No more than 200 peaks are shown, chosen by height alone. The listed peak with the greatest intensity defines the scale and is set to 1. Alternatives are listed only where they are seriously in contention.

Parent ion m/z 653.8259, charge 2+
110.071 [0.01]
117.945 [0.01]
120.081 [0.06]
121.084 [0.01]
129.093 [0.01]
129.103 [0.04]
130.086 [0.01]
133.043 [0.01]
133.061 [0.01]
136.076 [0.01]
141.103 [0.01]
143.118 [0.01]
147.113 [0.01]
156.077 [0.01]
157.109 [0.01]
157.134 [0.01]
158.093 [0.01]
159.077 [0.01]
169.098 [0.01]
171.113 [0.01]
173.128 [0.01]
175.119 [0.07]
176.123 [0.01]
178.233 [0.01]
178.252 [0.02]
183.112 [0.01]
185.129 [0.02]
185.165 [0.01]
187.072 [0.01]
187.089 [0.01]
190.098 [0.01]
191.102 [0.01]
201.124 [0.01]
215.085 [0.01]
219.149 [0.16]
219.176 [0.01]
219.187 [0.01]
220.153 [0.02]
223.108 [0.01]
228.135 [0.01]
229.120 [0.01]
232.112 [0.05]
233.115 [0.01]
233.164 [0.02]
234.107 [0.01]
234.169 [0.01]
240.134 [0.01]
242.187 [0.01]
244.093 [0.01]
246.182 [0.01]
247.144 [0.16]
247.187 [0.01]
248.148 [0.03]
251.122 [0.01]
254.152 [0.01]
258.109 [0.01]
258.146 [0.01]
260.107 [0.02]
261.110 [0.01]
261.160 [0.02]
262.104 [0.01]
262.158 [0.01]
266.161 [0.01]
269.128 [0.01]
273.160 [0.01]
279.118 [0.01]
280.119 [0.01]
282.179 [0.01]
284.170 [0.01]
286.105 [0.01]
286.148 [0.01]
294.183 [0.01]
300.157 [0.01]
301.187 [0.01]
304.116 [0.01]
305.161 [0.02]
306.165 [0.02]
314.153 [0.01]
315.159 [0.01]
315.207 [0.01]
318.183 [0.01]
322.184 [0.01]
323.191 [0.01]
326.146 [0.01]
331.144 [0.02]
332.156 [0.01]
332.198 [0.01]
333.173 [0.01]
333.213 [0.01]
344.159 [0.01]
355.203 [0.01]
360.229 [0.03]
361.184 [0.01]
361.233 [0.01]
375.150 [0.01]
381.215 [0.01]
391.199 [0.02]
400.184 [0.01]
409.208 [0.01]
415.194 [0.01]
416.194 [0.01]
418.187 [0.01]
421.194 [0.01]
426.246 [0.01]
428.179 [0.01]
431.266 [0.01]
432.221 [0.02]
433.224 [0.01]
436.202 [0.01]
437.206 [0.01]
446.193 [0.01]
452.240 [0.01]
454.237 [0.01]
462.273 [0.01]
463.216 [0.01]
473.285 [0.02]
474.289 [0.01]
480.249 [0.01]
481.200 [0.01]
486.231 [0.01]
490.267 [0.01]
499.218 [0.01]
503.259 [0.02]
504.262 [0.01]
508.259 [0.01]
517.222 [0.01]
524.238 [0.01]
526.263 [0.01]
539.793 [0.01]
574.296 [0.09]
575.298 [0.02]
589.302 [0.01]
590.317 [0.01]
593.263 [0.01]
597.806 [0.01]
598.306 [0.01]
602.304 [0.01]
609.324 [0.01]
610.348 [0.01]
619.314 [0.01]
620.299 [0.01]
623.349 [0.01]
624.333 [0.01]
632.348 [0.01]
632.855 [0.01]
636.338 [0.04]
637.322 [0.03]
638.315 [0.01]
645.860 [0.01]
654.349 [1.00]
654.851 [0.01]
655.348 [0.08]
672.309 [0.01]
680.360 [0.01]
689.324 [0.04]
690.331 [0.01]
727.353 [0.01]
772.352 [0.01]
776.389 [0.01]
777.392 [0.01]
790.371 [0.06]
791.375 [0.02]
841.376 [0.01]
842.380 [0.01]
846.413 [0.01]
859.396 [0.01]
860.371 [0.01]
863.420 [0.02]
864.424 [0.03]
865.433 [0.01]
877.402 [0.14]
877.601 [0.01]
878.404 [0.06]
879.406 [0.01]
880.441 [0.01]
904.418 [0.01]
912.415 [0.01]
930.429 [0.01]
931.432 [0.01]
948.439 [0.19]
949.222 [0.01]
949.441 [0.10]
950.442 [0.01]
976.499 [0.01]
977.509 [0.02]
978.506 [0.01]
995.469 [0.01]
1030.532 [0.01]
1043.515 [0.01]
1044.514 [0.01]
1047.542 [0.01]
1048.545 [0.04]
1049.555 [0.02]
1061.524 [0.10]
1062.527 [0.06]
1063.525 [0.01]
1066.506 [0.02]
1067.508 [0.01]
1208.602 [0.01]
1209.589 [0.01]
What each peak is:
175.119 y1
473.285 y4
776.389 y7
863.420 y8
432.221 y8^2
976.499 y9
1047.542 y10
260.107 b2
331.144 b3
157.109 y1-H2O
158.093 y1-NH3
286.148 y2-NH3
480.249 y9-NH3^2
1030.532 y10-NH3
133.043 a1
232.112 a2
176.123 y1 M+1
233.115 a2 M+1
261.110 b2 M+1
Best hit: C[+57.0215]VALSSTDGLQR
Confidence: fairly high, 90%
Lower-ranked matches: none close
PTMs: carbamidomethylation on C1 | Elemental formula: C52H91N17O20S | Theoretical neutral mass: 1305.6347 Da | Precursor mass error: +1.9 ppm | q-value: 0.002 | Observed mass: 1305.637 Da | Residues the ladder does not order: C1-V2, S6-D8, G9-Q11
Another precursor seems to contribute: VFIASTDAAAGER (2+), giving b2 247.144, b3 360.229, y3 361.184, b4 431.266, y5 503.259, y6 574.296, y7 689.324, y8 790.371, y9 877.402, y10 948.439, y11 1061.524

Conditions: The sample originates from Moorella thermoacetica ATCC 39073. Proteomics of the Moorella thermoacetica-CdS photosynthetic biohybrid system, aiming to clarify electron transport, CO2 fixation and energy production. Digestion of the proteins employed trypsin. The measurements used Orbitrap Fusion Lumos as the mass spectrometer and HCD for fragmentation.